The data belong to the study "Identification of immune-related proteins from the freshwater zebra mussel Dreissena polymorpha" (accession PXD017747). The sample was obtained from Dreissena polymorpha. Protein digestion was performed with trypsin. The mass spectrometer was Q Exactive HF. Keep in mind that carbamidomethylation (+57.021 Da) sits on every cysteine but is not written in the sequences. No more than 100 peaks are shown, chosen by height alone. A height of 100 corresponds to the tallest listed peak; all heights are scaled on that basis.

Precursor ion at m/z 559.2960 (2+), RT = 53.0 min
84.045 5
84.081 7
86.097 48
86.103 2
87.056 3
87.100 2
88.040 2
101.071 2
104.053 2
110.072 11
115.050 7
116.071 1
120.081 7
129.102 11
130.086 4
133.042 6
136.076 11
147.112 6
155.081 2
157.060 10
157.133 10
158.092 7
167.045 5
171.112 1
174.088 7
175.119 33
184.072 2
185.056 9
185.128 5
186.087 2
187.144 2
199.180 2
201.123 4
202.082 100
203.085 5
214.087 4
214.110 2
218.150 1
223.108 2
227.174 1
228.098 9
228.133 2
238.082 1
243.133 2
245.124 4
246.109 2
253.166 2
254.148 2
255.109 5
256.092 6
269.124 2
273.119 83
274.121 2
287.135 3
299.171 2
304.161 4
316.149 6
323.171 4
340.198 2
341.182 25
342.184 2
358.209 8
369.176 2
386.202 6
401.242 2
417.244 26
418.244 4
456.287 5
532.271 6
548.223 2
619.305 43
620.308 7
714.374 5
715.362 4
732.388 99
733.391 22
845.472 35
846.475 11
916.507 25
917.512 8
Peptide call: SNAILSDIER
Certainty: almost certain
Modifications: none
Molecular formula: C46H80N14O18
Precursor error: -0.0 ppm
Bond coverage: 8 of 9
Protein's organism: Dreissena polymorpha
Observed mass: 1116.577 Da
Annotated peaks: y1+ 175.119, y2+ 304.161, y3+ 417.244, y4+ 532.271, y5+ 619.305, y6+ 732.388, y7+ 845.472, y8+ 916.507, b2+ 202.082, b3+ 273.119, b4+ 386.202, y1-NH3+ 158.092, y2-NH3+ 287.135, y6-H2O+ 714.374, y6-NH3+ 715.362, b2-H2O+ 184.072, b2-NH3+ 185.056, b3-H2O+ 255.109, b3-NH3+ 256.092, b4-NH3+ 369.176, a2+ 174.088, a3+ 245.124, a4+ 358.209, int(AI-CO) 157.133, int(AI) 185.128, int(NA) 186.087, int(IL-CO) 199.180, int(LS) 201.123, int(IL) 227.174, int(IE) 243.133, int(NAI) 299.171, int(LSD) 316.149, imm E-H2O 84.045, imm L/I 86.097, imm N 87.056, imm D 88.040, imm L/I isotope 87.100, b2+ isotope 203.085, b3+ isotope 274.121, y3+ isotope 418.244, y5+ isotope 620.308, y6+ isotope 733.391, y7+ isotope 846.475, y8+ isotope 917.512